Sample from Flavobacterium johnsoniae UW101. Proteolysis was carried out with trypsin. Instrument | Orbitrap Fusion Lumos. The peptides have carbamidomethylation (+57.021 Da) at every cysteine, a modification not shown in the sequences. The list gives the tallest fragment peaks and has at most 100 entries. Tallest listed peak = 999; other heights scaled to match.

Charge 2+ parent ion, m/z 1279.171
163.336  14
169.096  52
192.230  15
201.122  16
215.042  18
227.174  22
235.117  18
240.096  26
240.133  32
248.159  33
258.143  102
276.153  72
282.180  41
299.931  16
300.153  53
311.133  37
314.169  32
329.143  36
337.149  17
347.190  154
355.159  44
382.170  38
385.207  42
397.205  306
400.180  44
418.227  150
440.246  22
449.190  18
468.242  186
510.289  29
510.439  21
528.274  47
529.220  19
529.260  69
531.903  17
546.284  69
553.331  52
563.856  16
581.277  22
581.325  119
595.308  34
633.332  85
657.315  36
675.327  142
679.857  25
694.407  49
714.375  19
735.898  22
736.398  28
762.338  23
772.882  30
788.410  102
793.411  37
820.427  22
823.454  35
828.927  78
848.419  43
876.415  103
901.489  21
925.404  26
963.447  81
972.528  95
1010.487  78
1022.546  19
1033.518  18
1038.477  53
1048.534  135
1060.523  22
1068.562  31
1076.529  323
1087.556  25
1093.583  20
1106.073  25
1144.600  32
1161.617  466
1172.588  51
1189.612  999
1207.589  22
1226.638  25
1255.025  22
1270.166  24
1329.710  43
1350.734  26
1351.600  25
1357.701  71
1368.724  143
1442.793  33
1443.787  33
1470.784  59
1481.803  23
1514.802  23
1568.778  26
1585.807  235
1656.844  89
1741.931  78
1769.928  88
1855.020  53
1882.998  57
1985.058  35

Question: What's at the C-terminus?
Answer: K (lysine).

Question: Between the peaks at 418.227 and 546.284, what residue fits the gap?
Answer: The gap amounts to 128.057; the matching residue is glutamine (Q) at residue mass 128.059.

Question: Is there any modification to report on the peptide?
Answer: No modification to report.

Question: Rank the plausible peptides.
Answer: RFSLEGGESIIPALDALIEQAAEK
ID confidence: very strong, 99%

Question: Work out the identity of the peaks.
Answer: 169.096: PA internal; 201.122: SL internal; 227.174: II internal; 258.143: y2-H2O; 276.153: y2; 282.180: IPA internal; 300.153: LEG internal; 311.133: EQA-H2O internal; 329.143: EQA internal; 347.190: y3; 397.205: PALD internal; 400.180: EQAA internal; 418.227: y4; 468.242: PALDA internal; 528.274: y5-H2O; 529.260: y5-NH3; 546.284: y5; 581.325: PALDAL internal; 633.332: b5; 657.315: y6-H2O; 675.327: y6; 735.898: b14(2+); 736.398: b14(2+) isotope; 788.410: y7; 793.411: b15(2+); 828.927: b16(2+); 848.419: a8; 876.415: b8; 901.489: y8; 963.447: b9; 972.528: y9; 1048.534: a10; 1076.529: b10; 1087.556: y10; 1106.073: b21(2+); 1161.617: a11; 1172.588: b11-NH3; 1189.612: b11; 1270.166: precursor-H2O(2+); 1329.710: a13; 1357.701: b13; 1368.724: y13; 1442.793: a14; 1443.787: a14 isotope; 1470.784: b14; 1481.803: y14; 1568.778: b15-NH3; 1585.807: b15; 1656.844: b16; 1741.931: a17; 1769.928: b17; 1855.020: a18; 1882.998: b18

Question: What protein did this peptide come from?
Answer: oxoglutarate dehydrogenase (succinyl-transferring) (kgd, A5FKI2), residues 214 to 237.

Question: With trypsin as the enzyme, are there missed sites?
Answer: 1; cleavage was missed after R1.

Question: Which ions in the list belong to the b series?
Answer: b5, b8, b9, b10, b11, b13, b14, b15, b16, b17, b18 and b21.

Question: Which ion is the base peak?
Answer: At m/z 1189.612: b11, corresponding to the first 11 residues (RFSLEGGESII), charge 1+.